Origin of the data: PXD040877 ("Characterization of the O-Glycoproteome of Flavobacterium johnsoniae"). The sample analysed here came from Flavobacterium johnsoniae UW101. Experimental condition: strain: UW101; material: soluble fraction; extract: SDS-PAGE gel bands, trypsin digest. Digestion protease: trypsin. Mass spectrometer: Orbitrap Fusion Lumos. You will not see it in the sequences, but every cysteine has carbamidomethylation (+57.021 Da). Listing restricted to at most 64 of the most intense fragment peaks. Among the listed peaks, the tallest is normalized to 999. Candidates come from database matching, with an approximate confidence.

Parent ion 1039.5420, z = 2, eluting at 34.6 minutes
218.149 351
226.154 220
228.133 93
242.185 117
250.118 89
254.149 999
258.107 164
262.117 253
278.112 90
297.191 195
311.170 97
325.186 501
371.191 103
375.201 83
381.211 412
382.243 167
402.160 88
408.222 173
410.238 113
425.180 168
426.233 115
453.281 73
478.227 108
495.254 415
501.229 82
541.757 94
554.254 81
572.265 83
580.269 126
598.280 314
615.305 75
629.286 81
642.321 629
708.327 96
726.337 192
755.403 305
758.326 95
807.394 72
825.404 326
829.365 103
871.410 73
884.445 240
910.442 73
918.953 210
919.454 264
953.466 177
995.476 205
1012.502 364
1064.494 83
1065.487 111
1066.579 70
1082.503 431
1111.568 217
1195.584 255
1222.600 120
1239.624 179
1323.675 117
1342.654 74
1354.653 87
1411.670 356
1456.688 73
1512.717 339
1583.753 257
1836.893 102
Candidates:
#1 IKPGVATGDQVQEIFNYAK	very strong
Bond coverage: 14 of 18
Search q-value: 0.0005
Protein match: Fructose-bisphosphate aldolase (Fjoh_1463, A5FJW7)
Protein's organism: Flavobacterium johnsoniae
Specificity: one end was not made by the enzyme
Fragment annotation: y2 (218.149), internal-KP (226.154), internal-QV (228.133), b2 (242.185), internal-NY-CO (250.118), internal-PGV (254.149), internal-QE (258.107), internal-FN (262.117), internal-NY (278.112), internal-PGVA (325.186), internal-QEI (371.191), internal-IFN (375.201), y3 (381.211), internal-KPGV (382.243), internal-TGDQ (402.160), internal-FNY (425.180), internal-PGVAT (426.233), y4-NH3 (478.227), y4 (495.254), y5 (642.321), y6 (755.403), y7 (884.445), y17-NH3(2+) (910.442), y17(2+) (918.953), y17(2+) iso1 (919.454), y8-NH3 (995.476), y8 (1012.502), b11 (1066.579), y9 (1111.568), y10-NH3 (1222.600), y10 (1239.624), b13 (1323.675), y11 (1354.653), y12 (1411.670), y13 (1512.717), y14 (1583.753), y17 (1836.893)